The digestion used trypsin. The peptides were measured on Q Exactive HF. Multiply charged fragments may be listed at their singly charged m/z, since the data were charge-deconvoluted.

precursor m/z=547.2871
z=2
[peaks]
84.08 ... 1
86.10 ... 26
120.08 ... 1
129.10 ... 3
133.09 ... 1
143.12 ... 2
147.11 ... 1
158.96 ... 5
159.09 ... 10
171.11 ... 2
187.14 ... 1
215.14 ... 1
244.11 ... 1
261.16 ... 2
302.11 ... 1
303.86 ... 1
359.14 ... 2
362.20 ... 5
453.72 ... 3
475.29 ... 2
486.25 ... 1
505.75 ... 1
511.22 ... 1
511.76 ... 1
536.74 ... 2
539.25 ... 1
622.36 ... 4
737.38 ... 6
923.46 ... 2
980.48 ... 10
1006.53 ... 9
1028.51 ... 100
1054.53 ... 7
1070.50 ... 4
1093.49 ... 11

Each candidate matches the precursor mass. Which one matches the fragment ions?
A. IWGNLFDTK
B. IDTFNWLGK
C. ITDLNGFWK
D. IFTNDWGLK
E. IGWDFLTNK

Selected: E, IGWDFLTNK. b and y ions that find a matching peak: 3 for A, 2 for B, 3 for C, 4 for D and 9 for E.

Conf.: confident
Peak annotations: 86.10 is imm. L/I, 980.48 is y8, 159.09 is imm. W, 737.38 is y6, 362.20 is y3, 622.36 is y5, 453.72 is y7-NH3++, 129.10 is y1-H2O, 261.16 is y2, 171.11 is b2, 475.29 is y4, 923.46 is y7, 143.12 is a2, 359.14 is int(GWD), 147.11 is y1, 120.08 is imm. F, 84.08 is imm. K-NH3